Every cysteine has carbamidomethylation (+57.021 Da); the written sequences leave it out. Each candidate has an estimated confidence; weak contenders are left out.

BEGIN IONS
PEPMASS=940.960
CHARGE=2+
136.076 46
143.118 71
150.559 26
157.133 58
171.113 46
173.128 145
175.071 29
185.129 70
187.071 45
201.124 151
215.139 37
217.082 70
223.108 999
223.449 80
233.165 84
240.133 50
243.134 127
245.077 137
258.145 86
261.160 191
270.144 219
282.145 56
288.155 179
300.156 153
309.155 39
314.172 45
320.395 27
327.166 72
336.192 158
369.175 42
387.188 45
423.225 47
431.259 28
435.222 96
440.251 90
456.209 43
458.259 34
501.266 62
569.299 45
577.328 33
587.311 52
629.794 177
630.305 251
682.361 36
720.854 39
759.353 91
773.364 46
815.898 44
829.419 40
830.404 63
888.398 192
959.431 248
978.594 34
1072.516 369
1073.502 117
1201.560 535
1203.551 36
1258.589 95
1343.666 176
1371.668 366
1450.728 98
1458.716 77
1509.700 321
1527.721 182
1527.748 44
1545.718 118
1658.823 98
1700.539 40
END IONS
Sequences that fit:
1. DEKKEEEALEGLSSLFG 99%
Modified residues: none; Elemental formula: C81H129N19O32; Calculated mass: 1879.9051 Da; Bonds covered: 13 of 16; Protein's organism: Nitrososphaera viennensis
Peak annotations: internal GL-CO at 143.118, internal AL-CO at 157.133, internal GL at 171.113, internal LS-CO at 173.128, internal SS at 175.071, internal AL at 185.129, internal EG at 187.071, internal LS at 201.124, internal LE-CO at 215.139, a2 at 217.082, y2 at 223.108, internal LF-CO at 233.165, internal EK-H2O at 240.133, internal LE at 243.134, b2 at 245.077, internal EK at 258.145, internal LF at 261.160, internal LSS-H2O at 270.144, internal LEG-H2O at 282.145, internal LSS at 288.155, internal LEG at 300.156, internal EAL at 314.172, y3 at 336.192, internal KEE-H2O at 369.175, internal KEE at 387.188, y4 at 423.225, internal SSLF at 435.222, b4 at 501.266, b11^2+ at 629.794, b5 at 630.305, b13-H2O^2+ at 720.854, b6 at 759.353, b14^2+ at 773.364, b7 at 888.398, b8 at 959.431, b9 at 1072.516, b10 at 1201.560, b11 at 1258.589, a12 at 1343.666, b12 at 1371.668, b14-H2O at 1527.721, b14 at 1545.718, b15 at 1658.823

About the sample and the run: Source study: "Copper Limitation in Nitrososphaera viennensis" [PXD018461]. The sample analysed here came from Nitrososphaera viennensis EN76. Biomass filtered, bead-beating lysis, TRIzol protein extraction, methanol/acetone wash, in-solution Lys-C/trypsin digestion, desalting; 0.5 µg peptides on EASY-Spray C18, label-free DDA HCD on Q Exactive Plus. The sample: strain: EN76; material: cells; treatment: copper limitation (TETA chelator); time: 13 days; extract: TRIzol protein extract. Enzymatic digestion was performed using trypsin. Instrument used: Q Exactive Plus. Note that fragments of known charge are reported as if singly charged.